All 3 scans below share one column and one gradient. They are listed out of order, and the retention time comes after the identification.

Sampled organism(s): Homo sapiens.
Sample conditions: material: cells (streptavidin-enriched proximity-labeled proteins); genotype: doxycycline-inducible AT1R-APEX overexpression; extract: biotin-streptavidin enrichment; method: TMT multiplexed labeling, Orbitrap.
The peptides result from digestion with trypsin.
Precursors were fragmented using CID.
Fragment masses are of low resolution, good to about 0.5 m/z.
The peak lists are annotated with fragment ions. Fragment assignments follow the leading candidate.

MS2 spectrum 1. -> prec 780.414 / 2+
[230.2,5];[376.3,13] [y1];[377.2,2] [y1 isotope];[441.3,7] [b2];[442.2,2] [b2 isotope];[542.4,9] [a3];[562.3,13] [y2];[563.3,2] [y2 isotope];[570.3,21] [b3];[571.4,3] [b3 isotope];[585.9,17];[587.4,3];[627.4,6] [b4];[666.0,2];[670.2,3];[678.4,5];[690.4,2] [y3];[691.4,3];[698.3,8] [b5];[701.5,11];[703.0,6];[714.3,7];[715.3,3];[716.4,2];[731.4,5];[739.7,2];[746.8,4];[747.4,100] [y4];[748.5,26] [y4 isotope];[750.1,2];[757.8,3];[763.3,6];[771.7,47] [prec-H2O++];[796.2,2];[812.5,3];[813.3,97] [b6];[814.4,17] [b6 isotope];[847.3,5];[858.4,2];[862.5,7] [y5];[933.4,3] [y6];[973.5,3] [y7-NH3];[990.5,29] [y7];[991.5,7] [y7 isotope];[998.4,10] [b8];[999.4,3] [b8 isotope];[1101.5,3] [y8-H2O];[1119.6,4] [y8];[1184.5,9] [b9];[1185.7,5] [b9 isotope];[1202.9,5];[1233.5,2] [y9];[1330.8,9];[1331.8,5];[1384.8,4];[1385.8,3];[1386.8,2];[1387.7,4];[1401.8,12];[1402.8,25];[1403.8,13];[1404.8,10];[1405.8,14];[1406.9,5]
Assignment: (+229.16)-PNEGADGQWK(+229.16)
Confidence in the match: 99%
RT (min): 13.2

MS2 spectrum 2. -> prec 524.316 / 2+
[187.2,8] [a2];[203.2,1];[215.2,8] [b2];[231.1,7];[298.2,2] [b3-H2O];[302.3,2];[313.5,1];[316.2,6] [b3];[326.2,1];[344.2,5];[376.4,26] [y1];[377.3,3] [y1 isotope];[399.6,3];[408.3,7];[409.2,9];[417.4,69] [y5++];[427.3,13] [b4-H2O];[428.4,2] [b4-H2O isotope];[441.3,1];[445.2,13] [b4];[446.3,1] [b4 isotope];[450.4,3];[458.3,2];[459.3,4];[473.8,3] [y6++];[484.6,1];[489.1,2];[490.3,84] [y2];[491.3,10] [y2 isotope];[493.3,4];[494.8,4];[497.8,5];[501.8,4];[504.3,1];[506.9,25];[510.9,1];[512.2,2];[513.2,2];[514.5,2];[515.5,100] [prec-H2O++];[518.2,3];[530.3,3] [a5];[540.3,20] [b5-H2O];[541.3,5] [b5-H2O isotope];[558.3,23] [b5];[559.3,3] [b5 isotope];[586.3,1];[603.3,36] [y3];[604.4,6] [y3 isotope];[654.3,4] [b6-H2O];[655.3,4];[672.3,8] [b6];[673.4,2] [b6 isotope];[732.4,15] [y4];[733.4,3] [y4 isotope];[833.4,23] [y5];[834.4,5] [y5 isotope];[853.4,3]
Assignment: TLTELNK(+229.16)
Confidence in the match: 99%
RT (min): 11.2

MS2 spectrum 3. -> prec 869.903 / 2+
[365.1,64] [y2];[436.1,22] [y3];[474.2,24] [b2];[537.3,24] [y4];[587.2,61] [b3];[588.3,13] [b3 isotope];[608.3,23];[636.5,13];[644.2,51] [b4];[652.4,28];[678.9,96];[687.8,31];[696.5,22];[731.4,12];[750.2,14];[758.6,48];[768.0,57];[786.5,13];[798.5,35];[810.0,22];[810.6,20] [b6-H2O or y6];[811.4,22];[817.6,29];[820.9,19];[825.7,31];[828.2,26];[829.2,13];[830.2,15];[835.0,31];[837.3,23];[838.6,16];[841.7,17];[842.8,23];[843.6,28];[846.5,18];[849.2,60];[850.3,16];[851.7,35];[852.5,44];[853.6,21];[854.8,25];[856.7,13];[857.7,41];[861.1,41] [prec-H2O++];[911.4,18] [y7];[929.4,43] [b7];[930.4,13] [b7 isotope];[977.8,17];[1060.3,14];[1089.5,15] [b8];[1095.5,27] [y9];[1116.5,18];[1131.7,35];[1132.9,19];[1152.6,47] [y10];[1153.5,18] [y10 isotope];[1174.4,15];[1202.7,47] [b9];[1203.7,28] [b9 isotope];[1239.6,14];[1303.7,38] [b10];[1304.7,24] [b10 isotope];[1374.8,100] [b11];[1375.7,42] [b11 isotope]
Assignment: (+229.16)-DELGPSTC(+57.02)LTAC(+57.02)W
Confidence in the match: 99%
RT (min): 54.0